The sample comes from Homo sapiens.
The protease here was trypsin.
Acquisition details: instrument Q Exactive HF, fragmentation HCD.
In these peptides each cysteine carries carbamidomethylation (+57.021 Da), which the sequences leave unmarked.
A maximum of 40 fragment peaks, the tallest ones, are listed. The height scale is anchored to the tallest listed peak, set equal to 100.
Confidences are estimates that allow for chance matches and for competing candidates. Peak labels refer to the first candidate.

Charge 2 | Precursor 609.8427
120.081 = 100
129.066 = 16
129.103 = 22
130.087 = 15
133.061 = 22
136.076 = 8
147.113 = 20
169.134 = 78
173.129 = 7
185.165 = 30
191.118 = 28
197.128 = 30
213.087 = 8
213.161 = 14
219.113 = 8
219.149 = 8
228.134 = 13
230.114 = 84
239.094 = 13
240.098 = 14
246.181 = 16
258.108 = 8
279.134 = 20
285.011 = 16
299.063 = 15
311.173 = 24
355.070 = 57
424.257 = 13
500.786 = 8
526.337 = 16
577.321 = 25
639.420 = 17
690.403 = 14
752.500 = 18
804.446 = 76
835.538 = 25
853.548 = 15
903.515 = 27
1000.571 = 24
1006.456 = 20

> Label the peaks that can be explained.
[(120.081, "imm(F)"), (129.103, "y1-H2O"), (130.087, "y1-NH3"), (147.113, "y1"), (191.118, "a2"), (219.113, "b2"), (246.181, "y2"), (311.173, "int PVN"), (424.257, "int PVNI"), (500.786, "y9 2+"), (577.321, "y5"), (690.403, "y6"), (804.446, "y7"), (903.515, "y8"), (1000.571, "y9")]

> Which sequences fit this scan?
FAPVNITTEVK, probability 99%

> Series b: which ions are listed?
b2.

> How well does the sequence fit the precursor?
The mass error is +4.3 ppm, as the calculated m/z is 609.8401.

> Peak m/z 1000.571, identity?
The ion y9 gives the peak at m/z 1000.571; it corresponds to the last 9 residues (PVNITTEVK), charge 1+.